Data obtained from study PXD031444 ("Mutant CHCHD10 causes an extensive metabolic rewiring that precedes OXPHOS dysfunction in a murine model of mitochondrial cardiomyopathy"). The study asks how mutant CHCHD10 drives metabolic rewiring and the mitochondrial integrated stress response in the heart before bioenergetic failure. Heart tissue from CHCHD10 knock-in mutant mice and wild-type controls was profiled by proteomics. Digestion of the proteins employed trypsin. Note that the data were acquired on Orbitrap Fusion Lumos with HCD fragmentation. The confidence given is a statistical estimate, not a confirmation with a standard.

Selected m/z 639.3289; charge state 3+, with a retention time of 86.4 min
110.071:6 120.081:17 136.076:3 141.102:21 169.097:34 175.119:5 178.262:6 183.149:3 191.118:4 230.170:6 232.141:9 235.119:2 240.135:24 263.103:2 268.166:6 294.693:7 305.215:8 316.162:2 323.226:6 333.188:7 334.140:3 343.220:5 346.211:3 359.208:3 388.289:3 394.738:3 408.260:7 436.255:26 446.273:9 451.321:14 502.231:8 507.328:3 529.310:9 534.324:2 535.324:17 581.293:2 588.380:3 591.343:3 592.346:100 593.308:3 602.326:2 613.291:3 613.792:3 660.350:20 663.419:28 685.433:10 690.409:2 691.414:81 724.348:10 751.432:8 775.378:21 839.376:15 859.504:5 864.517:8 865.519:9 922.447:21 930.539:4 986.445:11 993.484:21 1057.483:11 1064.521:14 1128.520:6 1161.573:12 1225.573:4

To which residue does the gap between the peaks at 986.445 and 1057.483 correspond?
Difference 71.038, in line with alanine (A) (residue mass 71.037).

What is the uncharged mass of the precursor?
1914.965 Da, from (m/z − 1.00728) × 3.

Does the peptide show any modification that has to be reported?
Yes, as follows: a TMTpro tag on the N-terminus and oxidation on M11.

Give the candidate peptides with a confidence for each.
[TMTpro]-MVGVPAAFDMM[Oxidation]LTGR - fairly confident; or [TMTpro]-MVGVPAAFDM[Oxidation]MLTGR - doubtful
Positional isomers that this scan does not fully resolve.

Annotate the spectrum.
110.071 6 ?
120.081 17 imm. F
136.076 3 ?
141.102 21 int PA-CO
169.097 34 int PA
175.119 5 y1
178.262 6 ?
183.149 3 ?
191.118 4 ?
230.170 6 ?
232.141 9 y2
235.119 2 ?
240.135 24 int PAA
263.103 2 int FD
268.166 6 int VPA
294.693 7 ?
305.215 8 cleaved tag
316.162 2 y3-NH3
323.226 6 ?
333.188 7 y3
334.140 3 int AFD
343.220 5 ?
346.211 3 ?
359.208 3 ?
388.289 3 ?
394.738 3 ?
408.260 7 a1
436.255 26 b1
446.273 9 y4
451.321 14 ?
502.231 8 int PAAFD
507.328 3 a2
529.310 9 y5-CH4SO
534.324 2 ?
535.324 17 b2
581.293 2 y11-CH4SO 2+
588.380 3 ?
591.343 3 ?
592.346 100 b3
593.308 3 y5
602.326 2 ?
613.291 3 y11 2+
613.792 3 y11 2+ iso1
660.350 20 y6-CH4SO
663.419 28 a4
685.433 10 ?
690.409 2 ?
691.414 81 b4
724.348 10 y6
751.432 8 ?
775.378 21 y7-CH4SO
839.376 15 y7
859.504 5 b6
864.517 8 ?
865.519 9 ?
922.447 21 y8-CH4SO
930.539 4 b7
986.445 11 y8
993.484 21 y9-CH4SO
1057.483 11 y9
1064.521 14 y10-CH4SO
1128.520 6 y10
1161.573 12 y11-CH4SO
1225.573 4 y11